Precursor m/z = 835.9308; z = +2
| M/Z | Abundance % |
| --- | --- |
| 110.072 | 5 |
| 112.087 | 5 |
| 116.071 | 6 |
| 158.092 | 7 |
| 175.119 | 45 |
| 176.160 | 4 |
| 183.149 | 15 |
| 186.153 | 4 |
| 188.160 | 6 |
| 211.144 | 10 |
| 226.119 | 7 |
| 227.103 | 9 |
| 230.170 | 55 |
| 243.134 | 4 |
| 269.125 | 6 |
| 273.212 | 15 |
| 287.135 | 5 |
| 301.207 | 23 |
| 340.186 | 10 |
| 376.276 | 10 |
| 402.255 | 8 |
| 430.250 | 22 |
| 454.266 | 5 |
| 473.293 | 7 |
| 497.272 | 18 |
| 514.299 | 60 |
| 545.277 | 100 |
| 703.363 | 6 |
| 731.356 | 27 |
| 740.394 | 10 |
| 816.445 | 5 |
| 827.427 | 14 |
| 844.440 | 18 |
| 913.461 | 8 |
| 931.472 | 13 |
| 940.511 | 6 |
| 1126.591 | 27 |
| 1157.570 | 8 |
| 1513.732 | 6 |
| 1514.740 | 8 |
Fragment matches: y1 +R (175.119); y4 +PLE (514.299); y6 +PE (740.394); y7 +S (827.427); y8 +L (940.511); y9 +W (1126.591); b1 +[+229.1629]-A (301.207); b2 +E (430.250); b3 +D (545.277); b4 +W (731.356); b5 +L (844.440); b6 +S (931.472); b8 +PE (1157.570); y1-17 (158.092); y2-17 (287.135); y4-17 (497.272); b6-18 (913.461); a1 (273.212); a2 (402.255); a4 (703.363); a5 (816.445); int PL-28 (183.149); int PL (211.144); int PE (227.103); int LE (243.134); int EPL (340.186); Imm-R-17 (112.087); cleaved tag (230.170)
Suggested sequence: [+229.1629]-AEDWLSPEPLER (99%)
Elemental formula: C72[13C]4H116N17[15N]O24; Calculated mass: 1669.8514 Da; Organism: Mus musculus; Order not shown by the fragments: P7-E8, P9-E11

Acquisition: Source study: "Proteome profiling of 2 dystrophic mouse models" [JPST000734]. The sample was obtained from Mus musculus. Proteins were subjected to digestion with trypsin. The mass spectrometer used was Q Exactive, with HCD as the fragmentation method.